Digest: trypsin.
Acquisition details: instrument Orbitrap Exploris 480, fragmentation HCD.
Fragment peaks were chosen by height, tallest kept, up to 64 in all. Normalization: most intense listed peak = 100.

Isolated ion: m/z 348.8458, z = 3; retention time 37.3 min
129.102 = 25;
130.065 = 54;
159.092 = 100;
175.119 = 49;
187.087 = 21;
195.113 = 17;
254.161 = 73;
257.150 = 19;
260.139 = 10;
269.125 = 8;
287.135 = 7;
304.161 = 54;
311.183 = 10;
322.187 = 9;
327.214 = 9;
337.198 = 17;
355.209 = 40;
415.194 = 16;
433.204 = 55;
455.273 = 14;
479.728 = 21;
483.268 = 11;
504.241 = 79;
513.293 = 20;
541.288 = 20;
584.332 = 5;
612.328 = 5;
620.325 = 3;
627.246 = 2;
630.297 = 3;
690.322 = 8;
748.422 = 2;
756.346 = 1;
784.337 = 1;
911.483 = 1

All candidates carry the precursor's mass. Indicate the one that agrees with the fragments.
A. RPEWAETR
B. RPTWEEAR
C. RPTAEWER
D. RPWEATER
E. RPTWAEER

E fits best. Matched b and y ion counts: 2 for A, 6 for B, 5 for C, 3 for D and 9 for E.

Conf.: 99%
Peaks accounted for:
ion	m/z
W immonium	159.092
y1	175.119
b2	254.161
y2-NH3	287.135
y2	304.161
a3	327.214
b3-H2O	337.198
b3	355.209
y3-H2O	415.194
y3	433.204
y4	504.241
a4	513.293
b4	541.288
a5	584.332
b5	612.328
y5	690.322